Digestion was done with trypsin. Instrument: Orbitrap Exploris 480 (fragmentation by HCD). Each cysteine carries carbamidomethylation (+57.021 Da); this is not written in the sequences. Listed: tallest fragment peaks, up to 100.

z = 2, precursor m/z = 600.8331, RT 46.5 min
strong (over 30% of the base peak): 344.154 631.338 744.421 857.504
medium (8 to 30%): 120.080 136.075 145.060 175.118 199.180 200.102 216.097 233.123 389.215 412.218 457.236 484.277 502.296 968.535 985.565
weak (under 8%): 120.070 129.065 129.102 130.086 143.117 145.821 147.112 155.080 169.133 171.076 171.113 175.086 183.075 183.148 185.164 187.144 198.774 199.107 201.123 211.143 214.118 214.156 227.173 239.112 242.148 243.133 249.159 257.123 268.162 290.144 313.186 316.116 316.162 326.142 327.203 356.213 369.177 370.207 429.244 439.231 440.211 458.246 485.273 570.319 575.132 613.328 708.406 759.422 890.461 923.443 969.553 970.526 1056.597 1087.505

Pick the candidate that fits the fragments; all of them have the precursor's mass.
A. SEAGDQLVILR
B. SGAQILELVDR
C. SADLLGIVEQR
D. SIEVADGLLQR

B, which is SGAQILELVDR. Matched b and y ions: 1 for A, 14 for B, 1 for C and 2 for D.

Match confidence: very high
Explained peaks: 129.065 (internal GA) | 145.060 (b2) | 175.118 (y1) | 199.180 (internal IL-CO) | 200.102 (internal AQ) | 214.156 (internal QI-CO) | 216.097 (b3) | 227.173 (internal IL) | 242.148 (internal QI) | 243.133 (internal LE) | 257.123 (internal GAQ) | 290.144 (y2) | 313.186 (internal AQI) | 316.162 (a4) | 326.142 (b4-H2O) | 344.154 (b4) | 356.213 (internal ILE) | 370.207 (internal GAQI) | 389.215 (y3) | 429.244 (a5) | 439.231 (b5-H2O) | 440.211 (b5-NH3) | 457.236 (b5) | 484.277 (y8-H2O++) | 485.273 (y4-NH3) | 502.296 (y4) | 570.319 (b6) | 613.328 (y5-H2O) | 631.338 (y5) | 744.421 (y6) | 857.504 (y7) | 968.535 (y8-NH3) | 985.565 (y8) | 1056.597 (y9)